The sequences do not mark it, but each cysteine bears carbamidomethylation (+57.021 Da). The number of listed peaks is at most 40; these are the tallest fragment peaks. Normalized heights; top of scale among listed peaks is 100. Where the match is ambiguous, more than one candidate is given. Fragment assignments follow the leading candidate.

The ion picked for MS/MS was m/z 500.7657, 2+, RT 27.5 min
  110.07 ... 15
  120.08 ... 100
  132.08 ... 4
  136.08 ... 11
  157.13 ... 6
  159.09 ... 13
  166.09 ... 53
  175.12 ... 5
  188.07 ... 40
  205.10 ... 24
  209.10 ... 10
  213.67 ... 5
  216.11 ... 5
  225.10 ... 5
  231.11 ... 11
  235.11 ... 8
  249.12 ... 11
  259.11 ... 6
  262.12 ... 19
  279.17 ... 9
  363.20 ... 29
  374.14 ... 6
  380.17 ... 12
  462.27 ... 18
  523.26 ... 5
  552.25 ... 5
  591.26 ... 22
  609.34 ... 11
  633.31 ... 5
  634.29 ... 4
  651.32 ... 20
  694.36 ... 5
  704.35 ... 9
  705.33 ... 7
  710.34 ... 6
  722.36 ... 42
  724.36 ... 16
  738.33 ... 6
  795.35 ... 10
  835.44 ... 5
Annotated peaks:
166.09	y1
279.17	y2
552.25	b6
651.32	b7
722.36	b8
835.44	b9
633.31	b7-H2O
634.29	b7-NH3
704.35	b8-H2O
705.33	b8-NH3
694.36	a8
209.10	int. AH
110.07	Imm-H
120.08	Imm-F
First choice: QAHASGVALF
Reliability: 0.85
Runners-up: another sequence or form [0.15]
Modified residues: none | Formula: C45H69N13O13 | Monoisotopic mass: 999.5138 Da | Mass error: +3.1 ppm | Matched intensity: 48% | Bond coverage: 4 of 9 | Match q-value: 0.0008 | Termini: one end was not made by the enzyme | Order not shown by the fragments: Q1-G6

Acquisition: The sample was obtained from Legionella pneumophila. Cleavage enzyme: trypsin. The measurements used Q Exactive as the mass spectrometer and HCD for fragmentation.